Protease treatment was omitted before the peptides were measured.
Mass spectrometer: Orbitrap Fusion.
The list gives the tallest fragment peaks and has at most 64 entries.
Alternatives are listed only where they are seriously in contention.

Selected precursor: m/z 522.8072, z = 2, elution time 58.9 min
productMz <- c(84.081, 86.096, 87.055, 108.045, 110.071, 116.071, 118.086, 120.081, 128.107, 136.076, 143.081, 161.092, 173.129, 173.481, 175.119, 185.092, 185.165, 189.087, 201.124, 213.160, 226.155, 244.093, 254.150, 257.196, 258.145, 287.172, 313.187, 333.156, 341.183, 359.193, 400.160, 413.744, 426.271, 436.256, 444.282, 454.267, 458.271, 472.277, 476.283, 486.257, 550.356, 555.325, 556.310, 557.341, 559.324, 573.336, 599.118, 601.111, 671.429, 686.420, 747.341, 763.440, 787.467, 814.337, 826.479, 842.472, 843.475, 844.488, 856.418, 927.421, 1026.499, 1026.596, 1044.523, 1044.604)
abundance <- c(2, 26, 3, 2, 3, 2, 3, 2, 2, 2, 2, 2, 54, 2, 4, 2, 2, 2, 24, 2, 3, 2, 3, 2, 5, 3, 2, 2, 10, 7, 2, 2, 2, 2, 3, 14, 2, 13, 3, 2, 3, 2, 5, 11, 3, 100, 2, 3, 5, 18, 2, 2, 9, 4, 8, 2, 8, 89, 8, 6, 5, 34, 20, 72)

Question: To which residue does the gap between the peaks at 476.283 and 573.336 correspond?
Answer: It works out to 97.053, which fits proline (P) (residue mass 97.053).

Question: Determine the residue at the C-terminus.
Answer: Arginine, R.

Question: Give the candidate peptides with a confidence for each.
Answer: SLGTIPSLTR
Confidence: secure, 99%

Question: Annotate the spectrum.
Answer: imm(L/I) = 86.096; a2 = 173.129; y1 = 175.119; int. PS = 185.092; b2 = 201.124; b3 = 258.145; y5++ = 287.172; b4-H2O = 341.183; b4 = 359.193; y8-H2O++ = 413.744; a5 = 444.282; b5-H2O = 454.267; y4-H2O = 458.271; b5 = 472.277; y4 = 476.283; y5-H2O = 555.325; y5-NH3 = 556.310; y5 = 573.336; y6 = 686.420; y7 = 787.467; y8-H2O = 826.479; y8 = 844.488; precursor = 1044.604

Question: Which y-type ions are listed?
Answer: y1, y4, y5, y6, y7 and y8.